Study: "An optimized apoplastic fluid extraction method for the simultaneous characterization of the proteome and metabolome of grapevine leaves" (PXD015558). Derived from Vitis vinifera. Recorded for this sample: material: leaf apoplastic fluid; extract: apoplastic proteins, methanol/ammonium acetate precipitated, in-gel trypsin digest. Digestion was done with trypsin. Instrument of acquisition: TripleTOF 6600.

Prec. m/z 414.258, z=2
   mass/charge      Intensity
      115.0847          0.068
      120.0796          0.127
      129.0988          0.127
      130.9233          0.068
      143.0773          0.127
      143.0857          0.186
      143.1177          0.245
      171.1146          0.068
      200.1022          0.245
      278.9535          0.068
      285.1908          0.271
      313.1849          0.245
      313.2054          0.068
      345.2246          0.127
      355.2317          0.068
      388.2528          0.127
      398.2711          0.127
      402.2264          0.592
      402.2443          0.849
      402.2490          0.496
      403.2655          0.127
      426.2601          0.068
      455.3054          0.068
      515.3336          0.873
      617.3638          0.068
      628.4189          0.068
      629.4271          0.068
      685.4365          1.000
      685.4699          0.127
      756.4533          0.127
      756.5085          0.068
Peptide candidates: {"AAGLIGLGR": 0.65, "AAGILGLGR": 0.30}
The sequence fits with Ile and with Leu.
Identified fragments, taking the likeliest candidate:
345.2246,y3
402.2443,y4
515.3336,y5
628.4189,y6
685.4365,y7
756.4533,y8
143.0857,b2
200.1022,b3
313.1849,b4
426.2601,b5
115.0847,a2
285.1908,a4
398.2711,a5
143.1177,GL-28 internal
171.1146,GL internal
355.2317,AGLI internal